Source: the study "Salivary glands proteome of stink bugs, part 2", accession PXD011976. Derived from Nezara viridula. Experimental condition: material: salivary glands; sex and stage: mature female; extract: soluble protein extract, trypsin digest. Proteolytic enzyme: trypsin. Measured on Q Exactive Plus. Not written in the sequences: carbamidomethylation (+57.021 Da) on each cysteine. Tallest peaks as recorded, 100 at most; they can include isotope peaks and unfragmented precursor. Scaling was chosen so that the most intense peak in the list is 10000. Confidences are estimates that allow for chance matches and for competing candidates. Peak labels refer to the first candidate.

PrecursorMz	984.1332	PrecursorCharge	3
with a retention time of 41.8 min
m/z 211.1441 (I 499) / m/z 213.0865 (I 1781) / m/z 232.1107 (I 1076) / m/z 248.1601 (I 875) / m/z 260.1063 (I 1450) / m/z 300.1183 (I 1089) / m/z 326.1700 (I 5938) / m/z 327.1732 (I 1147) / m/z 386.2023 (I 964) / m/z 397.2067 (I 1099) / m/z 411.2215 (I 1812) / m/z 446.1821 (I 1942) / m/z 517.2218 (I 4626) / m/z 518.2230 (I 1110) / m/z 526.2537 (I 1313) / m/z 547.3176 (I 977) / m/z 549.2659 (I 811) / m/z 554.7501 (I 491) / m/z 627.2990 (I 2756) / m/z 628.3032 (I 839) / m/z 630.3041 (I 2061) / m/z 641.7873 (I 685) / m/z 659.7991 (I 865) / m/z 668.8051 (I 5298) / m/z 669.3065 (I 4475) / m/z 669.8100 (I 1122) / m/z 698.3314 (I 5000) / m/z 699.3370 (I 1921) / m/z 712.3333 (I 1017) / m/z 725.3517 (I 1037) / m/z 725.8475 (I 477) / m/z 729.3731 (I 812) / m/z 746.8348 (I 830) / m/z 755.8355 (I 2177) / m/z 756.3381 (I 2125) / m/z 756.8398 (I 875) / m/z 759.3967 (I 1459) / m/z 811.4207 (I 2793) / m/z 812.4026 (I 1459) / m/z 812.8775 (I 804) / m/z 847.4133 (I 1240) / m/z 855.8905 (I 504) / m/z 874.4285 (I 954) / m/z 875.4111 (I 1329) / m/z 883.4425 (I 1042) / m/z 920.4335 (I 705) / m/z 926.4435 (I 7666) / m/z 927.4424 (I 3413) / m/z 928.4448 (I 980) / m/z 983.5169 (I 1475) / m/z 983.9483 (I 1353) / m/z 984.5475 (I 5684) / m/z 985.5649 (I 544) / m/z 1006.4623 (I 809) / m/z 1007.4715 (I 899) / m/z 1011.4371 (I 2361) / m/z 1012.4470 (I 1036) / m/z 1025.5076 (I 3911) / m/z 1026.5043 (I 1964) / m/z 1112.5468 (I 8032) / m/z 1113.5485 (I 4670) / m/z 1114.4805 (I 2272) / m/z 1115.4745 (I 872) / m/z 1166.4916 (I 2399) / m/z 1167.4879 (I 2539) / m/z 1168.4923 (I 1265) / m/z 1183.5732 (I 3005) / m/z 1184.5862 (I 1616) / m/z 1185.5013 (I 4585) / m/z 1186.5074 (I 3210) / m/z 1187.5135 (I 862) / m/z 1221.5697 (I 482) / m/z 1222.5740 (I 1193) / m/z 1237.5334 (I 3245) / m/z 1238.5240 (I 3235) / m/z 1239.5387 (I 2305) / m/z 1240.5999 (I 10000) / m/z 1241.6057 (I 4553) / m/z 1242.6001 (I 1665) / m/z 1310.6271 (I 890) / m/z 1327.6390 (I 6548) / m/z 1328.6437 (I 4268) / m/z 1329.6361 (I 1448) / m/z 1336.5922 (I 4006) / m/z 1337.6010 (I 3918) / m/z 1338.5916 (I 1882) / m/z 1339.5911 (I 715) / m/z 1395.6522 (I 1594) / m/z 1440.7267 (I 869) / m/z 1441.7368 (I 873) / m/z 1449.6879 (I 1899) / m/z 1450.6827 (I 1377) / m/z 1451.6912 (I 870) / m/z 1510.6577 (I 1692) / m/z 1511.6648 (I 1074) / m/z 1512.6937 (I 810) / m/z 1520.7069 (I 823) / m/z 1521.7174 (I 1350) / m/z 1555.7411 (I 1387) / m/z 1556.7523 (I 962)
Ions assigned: 248.1601 y2+ +TK, 411.2215 y3+ +Y, 526.2537 y4+ +D, 627.2990 y5+ +T, 698.3314 y6+ +A, 811.4207 y7+ +I, 926.4435 y8+ +D, 1025.5076 y9+ +V, 1112.5468 y10+ +S, 1183.5732 y11+ +A, 1240.5999 y12+ +G, 1327.6390 y13+ +S, 1440.7267 y14+ +L, 1555.7411 y15+ +D, 883.4425 y17++ +PI, 1114.4805 b10+, 1185.5013 b11+ +A, 641.7873 b12++ +P, 1395.6522 b13+ +I, 1510.6577 b14+ +D, 755.8355 b14++, 855.8905 b16++ +LS, 397.2067 y7-H2O++, 1222.5740 y12-H2O+, 1310.6271 y13-NH3+, 874.4285 y17-H2O++, 1167.4879 b11-H2O+, 746.8348 b14-H2O++, 875.4111 b17-H2O++, 211.1441 internal PI, 213.0865 internal PD, 300.1183 internal SPD, 326.1700 internal PID, 386.2023 internal KGEA, 327.1732 internal PID isotope, 628.3032 y5+ isotope, 699.3370 y6+ isotope, 756.3381 b14++ isotope, 756.8398 b14++ 2nd isotope, 927.4424 y8+ isotope, 928.4448 y8+ 2nd isotope, 1026.5043 y9+ isotope, 1113.5485 y10+ isotope, 1115.4745 b10+ isotope, 1168.4923 b11-H2O+ isotope, 1184.5862 y11+ isotope, 1186.5074 b11+ isotope, 1187.5135 b11+ 2nd isotope, 1241.6057 y12+ isotope, 1242.6001 y12+ 2nd isotope, 1328.6437 y13+ isotope, 1329.6361 y13+ 2nd isotope, 1441.7368 y14+ isotope, 1511.6648 b14+ isotope, 1556.7523 y15+ isotope
Likeliest peptide: SSPDSYYKGEAPIDLSGASVDIATDYTK (99%)
Mods: none
Monoisotopic mass: 2949.3767 Da
Bond coverage: 17 of 27
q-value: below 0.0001
Source protein: Spectrin beta chain (NEZAVI_LOCUS1496, A0A9P0E8D2)
Residues: 2286-2313
Species: Nezara viridula
Precursor neutral mass: 2949.378 Da
Order not fixed by the main ion series: S1-E10, T27-K28